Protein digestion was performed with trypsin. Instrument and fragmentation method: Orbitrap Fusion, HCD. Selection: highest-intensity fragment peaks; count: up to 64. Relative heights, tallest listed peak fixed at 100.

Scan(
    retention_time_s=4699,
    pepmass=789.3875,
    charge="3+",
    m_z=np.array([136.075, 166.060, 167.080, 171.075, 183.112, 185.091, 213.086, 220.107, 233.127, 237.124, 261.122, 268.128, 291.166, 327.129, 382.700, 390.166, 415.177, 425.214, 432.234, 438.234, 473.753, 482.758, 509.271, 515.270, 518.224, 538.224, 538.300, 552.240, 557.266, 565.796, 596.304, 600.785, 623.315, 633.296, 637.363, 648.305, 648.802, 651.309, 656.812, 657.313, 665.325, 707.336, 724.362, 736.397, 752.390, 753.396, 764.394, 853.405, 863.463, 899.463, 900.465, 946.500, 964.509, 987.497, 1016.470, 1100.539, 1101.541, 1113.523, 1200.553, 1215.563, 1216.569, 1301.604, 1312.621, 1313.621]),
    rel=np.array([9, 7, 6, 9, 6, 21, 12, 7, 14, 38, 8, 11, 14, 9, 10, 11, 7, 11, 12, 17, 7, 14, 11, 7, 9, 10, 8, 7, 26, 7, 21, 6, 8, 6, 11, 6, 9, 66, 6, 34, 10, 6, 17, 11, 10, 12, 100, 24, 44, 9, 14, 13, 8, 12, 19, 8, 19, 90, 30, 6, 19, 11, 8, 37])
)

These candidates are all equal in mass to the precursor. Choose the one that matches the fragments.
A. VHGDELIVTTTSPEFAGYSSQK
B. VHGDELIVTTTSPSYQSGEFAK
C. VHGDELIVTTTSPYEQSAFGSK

Select C (VHGDELIVTTTSPYEQSAFGSK). Count the b and y ions that match: 14 for A, 15 for B and 20 for C.

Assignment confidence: 0.99
Fragment matches: {"b7": 764.394, "y10": 1113.523, "b6": 651.309, "b8": 863.463, "y11": 1200.553, "y10 2+": 557.266, "y8": 853.405, "y6": 596.304, "internal SP": 185.091, "y9": 1016.470, "y7": 724.362, "y4": 438.234, "y3": 291.166, "b9 2+": 482.758, "internal PY-CO": 233.127, "b9-H2O": 946.500, "b8 2+": 432.234, "internal PYE": 390.166, "a7": 736.397, "y5": 509.271, "y12": 1301.604, "b7 2+": 382.700, "b5": 538.224, "imm(Y)": 136.075, "internal PYEQ": 518.224, "internal PY": 261.122, "b9": 964.509, "a6": 623.315, "b9-H2O 2+": 473.753, "y7-NH3": 707.336, "y11 2+": 600.785, "internal SP-H2O": 167.080, "b6-H2O": 633.296}